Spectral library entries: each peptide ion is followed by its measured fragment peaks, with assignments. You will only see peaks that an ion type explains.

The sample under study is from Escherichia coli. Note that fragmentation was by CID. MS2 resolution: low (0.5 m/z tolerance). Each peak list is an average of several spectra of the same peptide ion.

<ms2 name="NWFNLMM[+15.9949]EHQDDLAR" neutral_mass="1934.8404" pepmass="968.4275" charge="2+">
<masses>448.2 474.3 589.4 658.4 675.3 717.5 718.6 745.0 789.4 818.6 854.4 855.5 983.4 984.5 1130.3 1131.3 1219.4 1220.4 1261.5 1262.5 1374.5 1375.6 1462.5 1463.5 1488.6</masses>
<heights>18.4 35.3 31.2 21.2 31.5 58.0 17.9 21.5 24.3 76.4 90.8 44.6 64.4 39.7 59.0 25.3 26.1 16.1 100.0 39.5 27.8 19.8 23.3 13.7 28.4</heights>
<ann>"b3" "y4" "y5" "b5-NH3" "b5" "y6" "y6 iso1" "y12 2+" "b6-NH3" "y13 2+" "y7" "y7 iso1" "y8" "y8 iso1" "y9" "y9 iso1" "b9" "b9 iso1" "y10" "y10 iso1" "y11" "y11 iso1" "b11" "b11 iso1" "y12"</ann>
</ms2>
Certainty: fairly confident, 90%
Not ruled out: NWFNLM[+15.9949]MEHQDDLAR (doubtful, 10%)

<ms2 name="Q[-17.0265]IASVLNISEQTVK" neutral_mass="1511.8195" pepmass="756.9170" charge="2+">
<masses>347.2 464.2 475.2 482.1 595.1 596.0 604.2 609.4 644.8 673.3 691.3 692.3 709.1 804.4 822.3 823.4 892.4 909.3 918.3 919.4 1014.3 1031.5 1032.5 1267.5 1348.4 1349.4</masses>
<heights>8.7 21.6 9.2 18.9 33.8 8.0 18.7 14.3 15.3 7.7 100.0 22.4 13.9 21.1 84.9 37.2 8.5 8.4 60.6 19.5 7.3 43.7 14.7 11.1 28.6 7.8</heights>
<ann>"y3" "b5-H2O" "y4" "b5" "b6" "b6 iso1" "y5" "y11 2+" "y12 2+" "y6-H2O" "y6" "y6 iso1" "b7" "y7" "b8" "b8 iso1" "b9-NH3" "b9" "y8" "y8 iso1" "y9-NH3" "y9" "y9 iso1" "b12" "b13-H2O" "b13-H2O iso1"</ann>
</ms2>
Certainty: confident, 99%

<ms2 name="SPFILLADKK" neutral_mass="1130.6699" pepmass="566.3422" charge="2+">
<masses>275.3 332.1 427.3 445.1 461.3 462.4 474.4 523.1 557.3 653.3 669.4 671.3 687.3 688.4 742.4 800.5 801.5 857.2 858.2 947.5 948.6 985.4</masses>
<heights>55.3 34.9 9.4 29.0 28.2 8.8 67.5 43.2 91.4 11.1 11.9 24.8 100.0 31.1 25.9 37.1 19.4 78.7 41.0 31.5 18.5 10.8</heights>
<ann>"y2" "b3" "b4-H2O" "b4" "y4" "y4 iso1" "y8 2+" "y9 2+" "parent-H2O 2+" "b6-H2O" "y6-H2O" "b6" "y6" "y6 iso1" "b7" "y7" "y7 iso1" "b8" "b8 iso1" "y8" "y8 iso1" "b9"</ann>
</ms2>
Certainty: confident, 99%